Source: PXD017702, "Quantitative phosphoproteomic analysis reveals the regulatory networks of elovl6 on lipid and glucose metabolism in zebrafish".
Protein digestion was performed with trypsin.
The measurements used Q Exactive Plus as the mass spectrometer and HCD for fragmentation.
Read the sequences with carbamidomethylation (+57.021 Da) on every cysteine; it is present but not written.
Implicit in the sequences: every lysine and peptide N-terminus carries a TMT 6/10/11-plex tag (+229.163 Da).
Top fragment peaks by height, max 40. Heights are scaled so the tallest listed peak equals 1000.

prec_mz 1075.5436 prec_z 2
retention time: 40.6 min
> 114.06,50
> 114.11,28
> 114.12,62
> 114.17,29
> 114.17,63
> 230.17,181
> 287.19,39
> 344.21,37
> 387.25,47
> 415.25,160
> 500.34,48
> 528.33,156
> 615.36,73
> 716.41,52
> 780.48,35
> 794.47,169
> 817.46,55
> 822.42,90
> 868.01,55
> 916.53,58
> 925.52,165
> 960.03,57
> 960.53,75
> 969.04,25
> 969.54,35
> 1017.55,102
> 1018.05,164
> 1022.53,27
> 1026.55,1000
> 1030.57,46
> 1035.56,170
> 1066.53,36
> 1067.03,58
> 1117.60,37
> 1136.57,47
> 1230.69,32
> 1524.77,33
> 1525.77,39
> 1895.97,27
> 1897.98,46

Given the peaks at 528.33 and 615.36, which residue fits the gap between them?
A residue mass of 87.03, that of serine (S), matches the observed gap of 87.03.

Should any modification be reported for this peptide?
Yes, list phosphorylation on S15.

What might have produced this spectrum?
GGAISTTVNSIKFDS(+79.97)D (prob. 99%)

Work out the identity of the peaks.
230.17 intact tag, 287.19 b1, 344.21 b2, 387.25 a3, 415.25 b3, 500.34 a4, 528.33 b4, 615.36 b5, 716.41 b6, 794.47 b12²⁺, 817.46 b7, 822.42 y5-H3PO4, 868.01 b13²⁺, 916.53 b8, 925.52 b14²⁺, 960.03 b15-H3PO4²⁺, 960.53 b15-H3PO4²⁺ 13C, 1022.53 y7-H3PO4, 1026.55 prec-H3PO4²⁺, 1030.57 b9, 1066.53 prec-H2O²⁺, 1067.03 prec-NH3²⁺, 1117.60 b10, 1136.57 y8-H3PO4, 1230.69 b11, 1524.77 y12-H3PO4, 1525.77 y12-H3PO4 13C

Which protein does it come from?
Nucleolar and coiled-body phosphoprotein 1 isoform X2 (nolc1, A0AB32T3A9), residues 986 to 1001.